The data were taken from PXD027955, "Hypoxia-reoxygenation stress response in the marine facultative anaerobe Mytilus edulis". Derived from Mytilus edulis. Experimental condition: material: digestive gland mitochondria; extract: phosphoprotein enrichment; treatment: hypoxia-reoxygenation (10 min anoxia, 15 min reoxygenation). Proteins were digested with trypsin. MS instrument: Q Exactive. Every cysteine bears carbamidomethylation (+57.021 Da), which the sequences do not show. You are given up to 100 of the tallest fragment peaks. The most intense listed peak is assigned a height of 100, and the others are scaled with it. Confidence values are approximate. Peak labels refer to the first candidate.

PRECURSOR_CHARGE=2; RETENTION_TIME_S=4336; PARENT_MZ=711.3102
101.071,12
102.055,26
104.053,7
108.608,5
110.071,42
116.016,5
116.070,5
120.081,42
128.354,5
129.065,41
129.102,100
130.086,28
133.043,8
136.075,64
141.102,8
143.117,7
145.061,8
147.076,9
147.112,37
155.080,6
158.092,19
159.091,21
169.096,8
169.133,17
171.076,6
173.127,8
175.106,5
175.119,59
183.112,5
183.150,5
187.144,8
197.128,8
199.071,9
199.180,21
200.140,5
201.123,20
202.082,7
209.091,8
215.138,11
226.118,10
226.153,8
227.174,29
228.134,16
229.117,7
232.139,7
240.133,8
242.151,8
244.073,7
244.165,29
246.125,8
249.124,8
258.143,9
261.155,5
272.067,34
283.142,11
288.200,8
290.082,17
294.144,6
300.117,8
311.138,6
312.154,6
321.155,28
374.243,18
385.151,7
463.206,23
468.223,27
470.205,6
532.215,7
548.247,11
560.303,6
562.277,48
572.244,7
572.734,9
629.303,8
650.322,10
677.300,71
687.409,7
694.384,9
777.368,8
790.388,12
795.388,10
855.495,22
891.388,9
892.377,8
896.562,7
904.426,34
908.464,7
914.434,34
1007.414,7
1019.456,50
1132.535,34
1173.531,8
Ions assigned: 175.119 -> y(1) +R | 232.139 -> y(2) +G | 463.206 -> y(4) +CA | 562.277 -> y(5) +V | 677.300 -> y(6) +D | 790.388 -> y(7) +I | 904.426 -> y(8) +N | 1019.456 -> y(9) +D | 1132.535 -> y(10) +L | 290.082 -> b(2) +EC | 158.092 -> y(1)-NH3 | 272.067 -> b(2)-H2O | 385.151 -> b(3)-H2O | 102.055 -> a(1) | 133.043 -> C(cam) immonium
Peptide call: ECLDNIDVCAGR - very high, 99%
Formula: C55H92N18O22S2; Calculated mass: 1420.6075 Da; Backbone bonds with an ion: 9 of 11; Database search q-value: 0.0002; Source protein: VWFA domain-containing protein (MEDL_60355, A0A8S3UWG0); Protein's organism: Mytilus edulis; Residues whose order the peaks leave open: E1-C2, C9-A10